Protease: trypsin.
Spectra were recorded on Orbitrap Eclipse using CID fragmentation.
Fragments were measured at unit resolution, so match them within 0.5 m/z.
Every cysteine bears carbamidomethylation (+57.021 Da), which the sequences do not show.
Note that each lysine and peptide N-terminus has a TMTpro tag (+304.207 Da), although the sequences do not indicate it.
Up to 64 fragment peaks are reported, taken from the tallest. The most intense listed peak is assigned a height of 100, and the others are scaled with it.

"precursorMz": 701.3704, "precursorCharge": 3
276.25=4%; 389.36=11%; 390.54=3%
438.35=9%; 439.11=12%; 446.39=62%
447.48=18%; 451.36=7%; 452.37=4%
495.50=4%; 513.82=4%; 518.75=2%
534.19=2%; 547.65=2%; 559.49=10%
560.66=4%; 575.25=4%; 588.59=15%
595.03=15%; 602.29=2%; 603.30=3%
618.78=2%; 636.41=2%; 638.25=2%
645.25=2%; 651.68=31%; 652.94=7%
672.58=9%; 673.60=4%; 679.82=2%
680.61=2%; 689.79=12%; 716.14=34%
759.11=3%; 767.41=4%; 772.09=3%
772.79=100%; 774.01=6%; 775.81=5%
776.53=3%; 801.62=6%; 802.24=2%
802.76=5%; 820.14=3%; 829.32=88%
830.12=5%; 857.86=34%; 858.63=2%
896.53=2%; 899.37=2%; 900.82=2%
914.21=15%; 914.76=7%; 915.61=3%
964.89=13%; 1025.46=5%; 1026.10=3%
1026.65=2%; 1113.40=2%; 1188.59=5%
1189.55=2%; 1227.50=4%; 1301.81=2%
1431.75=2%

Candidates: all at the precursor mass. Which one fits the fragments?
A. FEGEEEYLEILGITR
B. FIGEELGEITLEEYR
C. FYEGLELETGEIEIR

A, that is, FEGEEEYLEILGITR.

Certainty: 0.99
Matched peaks: 276.25 [y2]; 389.36 [y3]; 390.54 [y3+i]; 446.39 [y4]; 447.48 [y4+i]; 559.49 [y5]; 560.66 [y5+i]; 595.03 [b7^2 or y10-H2O^2]; 651.68 [b8^2]; 672.58 [y6]; 673.60 [y6+i]; 716.14 [b9^2]; 767.41 [b4]; 772.79 [b10^2]; 801.62 [y7]; 820.14 [b11-H2O^2]; 829.32 [b11^2]; 857.86 [b12^2]; 896.53 [b5]; 914.21 [b13^2]; 914.76 [y8]; 915.61 [y8+i]; 964.89 [b14^2]; 1025.46 [b6]; 1188.59 [b7]; 1189.55 [b7+i]; 1301.81 [b8]